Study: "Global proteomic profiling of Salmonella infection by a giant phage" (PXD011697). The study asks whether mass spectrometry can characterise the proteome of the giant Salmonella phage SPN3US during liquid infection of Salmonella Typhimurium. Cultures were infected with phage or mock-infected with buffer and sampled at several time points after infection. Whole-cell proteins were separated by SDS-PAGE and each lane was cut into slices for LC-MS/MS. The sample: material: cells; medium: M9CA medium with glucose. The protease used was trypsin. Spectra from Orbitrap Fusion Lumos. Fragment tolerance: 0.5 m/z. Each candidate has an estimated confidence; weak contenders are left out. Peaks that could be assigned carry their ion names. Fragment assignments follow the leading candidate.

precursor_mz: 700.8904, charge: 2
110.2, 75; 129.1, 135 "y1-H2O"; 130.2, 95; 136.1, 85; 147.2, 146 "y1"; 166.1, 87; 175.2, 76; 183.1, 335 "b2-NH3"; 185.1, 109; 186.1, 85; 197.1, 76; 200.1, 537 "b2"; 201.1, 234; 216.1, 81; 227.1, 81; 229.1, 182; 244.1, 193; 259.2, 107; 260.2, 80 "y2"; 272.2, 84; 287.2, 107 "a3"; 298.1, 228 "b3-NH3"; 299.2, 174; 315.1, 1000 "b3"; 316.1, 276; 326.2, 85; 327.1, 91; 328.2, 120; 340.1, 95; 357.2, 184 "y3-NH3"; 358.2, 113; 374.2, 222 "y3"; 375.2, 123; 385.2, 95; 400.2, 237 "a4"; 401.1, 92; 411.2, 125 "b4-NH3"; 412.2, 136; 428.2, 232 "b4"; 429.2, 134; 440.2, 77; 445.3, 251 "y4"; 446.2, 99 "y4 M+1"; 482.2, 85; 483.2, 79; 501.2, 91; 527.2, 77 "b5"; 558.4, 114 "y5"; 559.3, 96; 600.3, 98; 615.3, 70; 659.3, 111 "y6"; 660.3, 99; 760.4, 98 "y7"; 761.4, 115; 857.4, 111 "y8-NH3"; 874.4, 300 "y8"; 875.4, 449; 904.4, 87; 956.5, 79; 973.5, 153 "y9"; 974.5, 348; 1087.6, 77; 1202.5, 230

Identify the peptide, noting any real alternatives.
AQDLVNTTLANIK
Estimated probability: 99%
Competing matches: none in contention

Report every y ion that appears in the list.
y1, y2, y3, y4, y5, y6, y7, y8 and y9.

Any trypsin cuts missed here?
No, none.